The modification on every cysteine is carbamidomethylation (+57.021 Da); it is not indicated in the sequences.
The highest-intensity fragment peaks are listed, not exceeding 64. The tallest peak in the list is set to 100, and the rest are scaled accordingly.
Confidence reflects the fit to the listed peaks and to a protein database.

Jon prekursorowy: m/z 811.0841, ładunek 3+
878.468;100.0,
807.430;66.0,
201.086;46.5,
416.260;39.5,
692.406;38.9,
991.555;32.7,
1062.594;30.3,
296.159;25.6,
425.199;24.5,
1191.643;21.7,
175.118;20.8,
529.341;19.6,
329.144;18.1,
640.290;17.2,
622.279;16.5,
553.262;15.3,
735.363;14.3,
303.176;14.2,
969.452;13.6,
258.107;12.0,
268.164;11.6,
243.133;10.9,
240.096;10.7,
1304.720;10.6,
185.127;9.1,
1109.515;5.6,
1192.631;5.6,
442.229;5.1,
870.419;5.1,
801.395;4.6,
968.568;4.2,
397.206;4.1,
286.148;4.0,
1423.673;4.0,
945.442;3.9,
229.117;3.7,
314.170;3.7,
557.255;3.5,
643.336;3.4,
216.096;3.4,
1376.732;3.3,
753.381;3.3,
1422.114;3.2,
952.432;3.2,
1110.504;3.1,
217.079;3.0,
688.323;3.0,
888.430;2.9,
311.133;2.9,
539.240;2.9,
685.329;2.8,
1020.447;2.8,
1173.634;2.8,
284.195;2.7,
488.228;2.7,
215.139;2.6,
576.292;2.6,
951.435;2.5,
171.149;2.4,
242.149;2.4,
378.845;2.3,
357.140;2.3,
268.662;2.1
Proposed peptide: [Gln->pyro-Glu]-QLAEQSLDTSALEALADYIIQR (weak); [Gln->pyro-Glu]-QLAEQSIDTSALEALADYIIQR (weak)
Assigned peaks for the first candidate:
- 175.118: y1
- 303.176: y2
- 416.260: y3
- 529.341: y4
- 692.406: y5
- 807.430: y6
- 878.468: y7
- 991.555: y8
- 1062.594: y9
- 1191.643: y10
- 1304.720: y11
- 296.159: b3
- 425.199: b4
- 553.262: b5
- 640.290: b6
- 753.381: b7
- 969.452: b9
- 286.148: y2-NH3
- 1173.634: y10-H2O
- 622.279: b6-H2O
- 735.363: b7-H2O
- 951.435: b9-H2O
- 952.432: b9-NH3
- 1109.515: b11-H2O
- 1110.504: b11-NH3
- 1423.673: b14-NH3
- 268.164: a3
- 397.206: a4
- 185.127: internal LA
- 201.086: internal AE
- 215.139: internal LE-CO
- 216.096: internal QS
- 217.079: internal DT
- 229.117: internal LD
- 240.096: internal EQ-H2O
- 242.149: internal IQ
- 243.133: internal LE
- 258.107: internal EQ
- 311.133: internal AEQ-H2O
- 314.170: internal LAE
- 329.144: internal AEQ
- 442.229: internal LAEQ

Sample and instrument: Organism: Escherichia coli. The proteins were cleaved with trypsin. Fragmentation: HCD; instrument: Q Exactive Plus.